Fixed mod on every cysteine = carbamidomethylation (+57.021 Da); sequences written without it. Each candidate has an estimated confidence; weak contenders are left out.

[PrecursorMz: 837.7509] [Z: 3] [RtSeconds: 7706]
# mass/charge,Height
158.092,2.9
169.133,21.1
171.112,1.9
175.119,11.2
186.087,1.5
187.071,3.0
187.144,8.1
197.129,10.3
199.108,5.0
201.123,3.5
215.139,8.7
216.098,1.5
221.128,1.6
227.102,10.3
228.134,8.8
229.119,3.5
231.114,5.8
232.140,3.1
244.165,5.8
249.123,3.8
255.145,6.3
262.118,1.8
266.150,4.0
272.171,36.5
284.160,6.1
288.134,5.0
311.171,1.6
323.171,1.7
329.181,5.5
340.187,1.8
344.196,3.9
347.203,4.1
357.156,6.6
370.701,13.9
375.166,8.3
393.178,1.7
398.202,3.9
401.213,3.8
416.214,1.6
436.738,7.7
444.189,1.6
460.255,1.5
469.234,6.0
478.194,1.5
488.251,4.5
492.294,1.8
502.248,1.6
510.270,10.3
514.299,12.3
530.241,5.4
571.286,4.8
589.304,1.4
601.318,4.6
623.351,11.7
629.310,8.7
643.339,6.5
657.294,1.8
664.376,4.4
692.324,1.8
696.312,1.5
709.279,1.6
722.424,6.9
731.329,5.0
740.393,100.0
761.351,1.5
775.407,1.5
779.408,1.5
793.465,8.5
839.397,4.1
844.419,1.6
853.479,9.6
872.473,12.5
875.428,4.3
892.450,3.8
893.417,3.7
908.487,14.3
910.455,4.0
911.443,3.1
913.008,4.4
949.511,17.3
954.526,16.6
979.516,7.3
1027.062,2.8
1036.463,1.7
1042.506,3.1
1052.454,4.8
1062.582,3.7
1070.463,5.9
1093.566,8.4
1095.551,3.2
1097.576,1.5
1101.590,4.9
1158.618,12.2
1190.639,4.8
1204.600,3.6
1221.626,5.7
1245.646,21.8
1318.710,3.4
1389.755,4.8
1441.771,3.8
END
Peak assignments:
* 158.092 = y1-NH3
* 175.119 = y1
* 187.144 = a2
* 197.129 = b2-H2O
* 199.108 = int(PE-CO)
* 215.139 = b2
* 221.128 = int(TF-CO)
* 227.102 = int(PE)
* 231.114 = int(TF-H2O)
* 249.123 = int(TF)
* 255.145 = y2-NH3
* 262.118 = int(NF)
* 266.150 = int(PVS-H2O)
* 272.171 = y2
* 284.160 = int(PVS)
* 340.187 = int(IPE)
* 344.196 = b3-H2O
* 357.156 = int(CPV)
* 370.701 = y6^2
* 393.178 = int(SGFT)
* 401.213 = y3
* 444.189 = int(CPVS)
* 478.194 = int(FSEN)
* 488.251 = int(PVSGF)
* 514.299 = y4
* 643.339 = y5
* 692.324 = b6
* 740.393 = y6
* 839.397 = b7
* 853.479 = y7
* 910.455 = y16^2
* 954.526 = y8
* 1052.454 = b9-H2O
* 1070.463 = b9
* 1101.590 = y9
* 1158.618 = y10
* 1245.646 = y11
* 1441.771 = y13
Proposed peptides:
1. ITFSENFACPVSGFTIPEIEPR: 0.90
PTMs: only the fixed ones
Formula: C114H171N27O35S
Calculated monoisotopic mass: 2510.2152 Da
Cleavages seen: 15 of 21
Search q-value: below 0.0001
Measured neutral mass: 2510.231 Da
Residues the ladder does not order: I1-T2, F3-N6, A8-C9, P10-V11

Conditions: The study's record names Alteromonas macleodii and Ruegeria pomeroyi DSS-3. The protein sample was treated with trypsin for digestion. The instrument used was Orbitrap Fusion.